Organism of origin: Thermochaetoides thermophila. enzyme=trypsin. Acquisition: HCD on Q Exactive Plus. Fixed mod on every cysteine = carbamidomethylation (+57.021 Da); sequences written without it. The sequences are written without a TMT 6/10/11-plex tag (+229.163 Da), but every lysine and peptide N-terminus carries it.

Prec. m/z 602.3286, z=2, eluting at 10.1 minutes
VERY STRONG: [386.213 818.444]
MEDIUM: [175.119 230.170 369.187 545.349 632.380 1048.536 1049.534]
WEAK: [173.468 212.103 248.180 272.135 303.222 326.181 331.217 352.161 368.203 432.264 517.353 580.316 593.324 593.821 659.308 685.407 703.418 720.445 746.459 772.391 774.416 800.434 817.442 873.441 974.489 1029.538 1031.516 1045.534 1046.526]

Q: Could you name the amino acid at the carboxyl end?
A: Arginine, i.e. R.

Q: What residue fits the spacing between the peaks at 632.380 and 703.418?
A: A residue mass of 71.037, that of alanine (A), matches the observed gap of 71.038.

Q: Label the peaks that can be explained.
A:
y(1)	175.119
internal-PN	212.103
intact tag	230.170
y(2)-NH3	272.135
a(1)	303.222
b(1)	331.217
y(3)-H2O	368.203
y(3)-NH3	369.187
y(3)	386.213
b(2)	432.264
a(3)	517.353
b(3)	545.349
prec-H2O²⁺	593.324
prec-NH3²⁺	593.821
b(4)	632.380
y(6)	659.308
b(5)-H2O	685.407
b(5)	703.418
y(7)	772.391
b(6)-H2O	800.434
b(6)	818.444
y(8)	873.441
b(8)	1029.538

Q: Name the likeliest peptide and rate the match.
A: TTLSADPNR
Reliability: 99%

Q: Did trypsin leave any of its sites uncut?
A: There are none.